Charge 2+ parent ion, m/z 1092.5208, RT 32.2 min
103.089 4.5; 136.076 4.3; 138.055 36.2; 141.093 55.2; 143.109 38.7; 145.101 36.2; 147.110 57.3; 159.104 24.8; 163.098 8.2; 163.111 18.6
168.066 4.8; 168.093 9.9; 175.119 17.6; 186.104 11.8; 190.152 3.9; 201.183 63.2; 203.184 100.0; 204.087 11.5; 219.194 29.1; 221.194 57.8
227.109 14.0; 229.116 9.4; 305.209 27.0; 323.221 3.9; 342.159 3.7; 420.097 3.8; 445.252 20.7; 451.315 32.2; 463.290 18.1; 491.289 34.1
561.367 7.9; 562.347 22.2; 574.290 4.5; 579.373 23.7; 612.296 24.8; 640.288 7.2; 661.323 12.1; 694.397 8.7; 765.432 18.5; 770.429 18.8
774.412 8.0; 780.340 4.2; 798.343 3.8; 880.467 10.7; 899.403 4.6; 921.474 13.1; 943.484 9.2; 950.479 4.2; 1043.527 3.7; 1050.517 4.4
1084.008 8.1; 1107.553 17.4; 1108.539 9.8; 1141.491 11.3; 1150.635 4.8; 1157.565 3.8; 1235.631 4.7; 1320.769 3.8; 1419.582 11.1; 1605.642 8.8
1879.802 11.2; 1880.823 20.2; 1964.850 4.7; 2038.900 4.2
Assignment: [+304.2054]-WC[+45.9877]GTTQNYDADQK[+304.2054]
Conf.: very likely
Other contenders: none in contention
Neutral mass: 2183.027 Da
Peaks accounted for:
b1+	491.29
y1+	451.32
cleaved tag	305.21
a2+	612.30
y2+	579.37
y2-NH3+	562.35
y4+	765.43
a1+	463.29
b7+	1141.49
b9+	1419.58
y5+	880.47
b11+	1605.64
y3+	694.40
p-NH3++	1084.01
b2+	640.29
b5+	899.40
Imm-Y	136.08
b4-H2O+	780.34
y7+	1157.57
b4+	798.34
y6+	1043.53

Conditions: Experimental condition: organism: Mus musculus; strain: C57BL/6; material: circulating small extracellular vesicles from blood; extract: ultracentrifugation-purified small extracellular vesicles, tryptic peptides; diet: control diet and high fat diet samples mixed (iTRAQ). Enzymatic digestion was performed using trypsin. Acquired on Q Exactive.